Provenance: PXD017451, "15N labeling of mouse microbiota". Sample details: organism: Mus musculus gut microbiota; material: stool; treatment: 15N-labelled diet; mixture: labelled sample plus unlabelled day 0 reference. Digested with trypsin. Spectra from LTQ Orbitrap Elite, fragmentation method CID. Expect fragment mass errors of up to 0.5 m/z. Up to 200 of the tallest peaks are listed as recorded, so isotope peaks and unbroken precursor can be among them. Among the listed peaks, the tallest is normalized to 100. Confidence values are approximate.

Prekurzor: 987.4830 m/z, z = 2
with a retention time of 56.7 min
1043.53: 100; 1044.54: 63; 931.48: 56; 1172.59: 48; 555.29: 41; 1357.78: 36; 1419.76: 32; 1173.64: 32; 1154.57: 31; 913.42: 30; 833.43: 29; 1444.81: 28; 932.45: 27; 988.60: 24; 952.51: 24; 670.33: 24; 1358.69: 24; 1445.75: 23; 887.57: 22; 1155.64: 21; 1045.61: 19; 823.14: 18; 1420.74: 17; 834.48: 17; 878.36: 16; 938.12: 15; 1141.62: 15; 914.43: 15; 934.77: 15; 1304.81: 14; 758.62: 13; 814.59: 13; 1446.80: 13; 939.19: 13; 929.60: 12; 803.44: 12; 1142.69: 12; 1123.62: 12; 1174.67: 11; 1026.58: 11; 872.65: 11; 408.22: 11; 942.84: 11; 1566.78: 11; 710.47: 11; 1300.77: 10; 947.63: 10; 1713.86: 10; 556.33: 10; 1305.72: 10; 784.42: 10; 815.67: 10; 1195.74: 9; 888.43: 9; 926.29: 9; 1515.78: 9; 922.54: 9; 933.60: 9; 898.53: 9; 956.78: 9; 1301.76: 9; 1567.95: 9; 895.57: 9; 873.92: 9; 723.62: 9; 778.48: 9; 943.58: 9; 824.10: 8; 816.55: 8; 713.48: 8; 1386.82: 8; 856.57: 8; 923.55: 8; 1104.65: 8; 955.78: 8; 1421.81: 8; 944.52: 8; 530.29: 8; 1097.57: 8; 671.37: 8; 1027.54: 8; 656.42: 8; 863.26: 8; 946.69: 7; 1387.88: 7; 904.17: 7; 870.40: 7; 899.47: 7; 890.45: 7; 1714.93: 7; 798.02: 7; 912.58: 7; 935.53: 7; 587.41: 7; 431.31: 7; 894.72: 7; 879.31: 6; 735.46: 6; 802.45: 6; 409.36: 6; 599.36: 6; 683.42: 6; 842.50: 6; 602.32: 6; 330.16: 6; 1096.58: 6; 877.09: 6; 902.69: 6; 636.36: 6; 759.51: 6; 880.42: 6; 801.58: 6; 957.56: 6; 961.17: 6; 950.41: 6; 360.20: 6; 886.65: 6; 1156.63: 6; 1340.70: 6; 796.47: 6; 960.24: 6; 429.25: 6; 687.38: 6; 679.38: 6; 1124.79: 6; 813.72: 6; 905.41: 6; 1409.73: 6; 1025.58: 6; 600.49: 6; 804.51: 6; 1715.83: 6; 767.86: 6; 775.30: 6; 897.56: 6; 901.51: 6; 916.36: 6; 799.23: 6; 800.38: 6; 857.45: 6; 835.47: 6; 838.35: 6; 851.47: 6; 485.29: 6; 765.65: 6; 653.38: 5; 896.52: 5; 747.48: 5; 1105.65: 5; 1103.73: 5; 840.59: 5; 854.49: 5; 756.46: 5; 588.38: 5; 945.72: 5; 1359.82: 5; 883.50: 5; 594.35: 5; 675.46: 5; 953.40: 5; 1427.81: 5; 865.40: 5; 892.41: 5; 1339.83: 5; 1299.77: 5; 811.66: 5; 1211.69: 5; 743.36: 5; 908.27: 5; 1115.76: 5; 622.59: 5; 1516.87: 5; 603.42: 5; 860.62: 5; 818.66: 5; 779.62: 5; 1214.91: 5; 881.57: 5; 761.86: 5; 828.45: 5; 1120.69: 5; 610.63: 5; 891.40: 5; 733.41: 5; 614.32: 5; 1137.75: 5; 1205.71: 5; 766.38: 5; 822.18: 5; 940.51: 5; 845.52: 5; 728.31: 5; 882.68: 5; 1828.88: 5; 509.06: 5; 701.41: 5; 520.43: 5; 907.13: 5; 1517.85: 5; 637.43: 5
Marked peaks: 408.22 = y3+ | 555.29 = y4+ | 670.33 = y5+ | 833.43 = y6+ | 1043.53 = y8+ | 1172.59 = y9+ | 1300.77 = y10+ | 1357.78 = y11+ | 1444.81 = y12+ | 1515.78 = y13+ | 758.62 = y13++ | 823.14 = y14++ | 887.57 = y15++ | 938.12 = y16++ | 330.16 = b3+ | 530.29 = b5+ | 802.45 = b8+ | 931.48 = b9+ | 1141.62 = b11+ | 1304.81 = b12+ | 1419.76 = b13+ | 1566.78 = b14+ | 1713.86 = b15+ | 1025.58 = y8-H2O+ | 1026.58 = y8-NH3+ | 1154.57 = y9-H2O+ | 1340.70 = y11-NH3+ | 599.36 = b6-H2O+ | 656.42 = b7-H2O+ | 784.42 = b8-H2O+ | 913.42 = b9-H2O+ | 1123.62 = b11-H2O+ | 431.31 = a4+ | 556.33 = y4+ 13C | 671.37 = y5+ 13C | 834.48 = y6+ 13C | 932.45 = b9+ 13C | 1027.54 = y8-NH3+ 13C | 1044.54 = y8+ 13C | 1124.79 = b11-H2O+ 13C | 1142.69 = b11+ 13C | 1155.64 = y9-H2O+ 13C | 1173.64 = y9+ 13C | 1301.76 = y10+ 13C | 1305.72 = b12+ 13C | 1358.69 = y11+ 13C | 1420.74 = b13+ 13C | 1445.75 = y12+ 13C | 1516.87 = y13+ 13C | 1567.95 = b14+ 13C | 1714.93 = b15+ 13C
Rank 1: VTEEASGKEPIYDFFNK - very high
PTMs: none
Monoisotopic mass: 1972.9418 Da
Precursor mass error: +4.9 ppm
Explained intensity: 49%
Backbone bonds with an ion: 14 of 16
Neutral mass: 1972.951 Da
Residues whose order the peaks leave open: P10-I11, N16-K17